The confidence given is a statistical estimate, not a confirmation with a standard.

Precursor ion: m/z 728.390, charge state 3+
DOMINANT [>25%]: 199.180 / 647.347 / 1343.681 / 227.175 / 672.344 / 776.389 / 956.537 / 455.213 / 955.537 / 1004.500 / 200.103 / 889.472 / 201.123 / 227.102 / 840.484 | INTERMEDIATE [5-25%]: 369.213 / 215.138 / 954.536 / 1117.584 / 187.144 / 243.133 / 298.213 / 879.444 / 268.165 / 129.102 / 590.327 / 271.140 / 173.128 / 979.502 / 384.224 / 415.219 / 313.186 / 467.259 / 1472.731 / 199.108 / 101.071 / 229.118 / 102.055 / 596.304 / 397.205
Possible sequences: {"ILAQATLEPELDLEGSNK[GG]K": "firm, 99%"}
PTMs: a diglycine remnant of ubiquitin on K18; Monoisotopic mass: 2182.1481 Da; Share of listed intensity explained: 82%; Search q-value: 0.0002; Order taken from the database: A5-L7, P9-E10, S16-K19
Annotated peaks: Q immonium = 101.071; E immonium = 102.055; y1-H2O = 129.102; TL-CO internal = 187.144; EP-CO internal = 199.108; a2 = 199.180; AQ internal = 200.103; LD-CO internal = 201.123; TL internal = 215.138; EP internal = 227.102; b2 = 227.175; LD internal = 229.118; LE internal = 243.133; AQA internal = 271.140; b3 = 298.213; LAQ internal = 313.186; LAQA internal = 384.224; ATLE internal = 415.219; PELD internal = 455.213; y4 = 590.327; y5 = 647.347; y11++ = 672.344; y6 = 776.389; b8 = 840.484; y15++ = 879.444; y7 = 889.472; y8 = 1004.500; y9 = 1117.584; y11 = 1343.681; y12 = 1472.731

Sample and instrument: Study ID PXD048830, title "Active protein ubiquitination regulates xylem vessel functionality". The analysed material came from Arabidopsis thaliana. Urea lysis, filter-aided trypsin digestion, K-ε-GG immunoaffinity enrichment of ubiquitinated peptides, label-free; EASY-nLC 1200 C18 115 min gradient, Q Exactive Plus, data-dependent TOP15. The sample: material: seedling; treatment: dexamethasone (DEX); dose: 10 uM; time: 6 h; medium: Murashige and Skoog medium; extract: ubiquitin remnant (K-ε-GG) peptide immunoprecipitation. The protein sample was treated with trypsin for digestion. Acquisition details: instrument Q Exactive Plus, fragmentation HCD.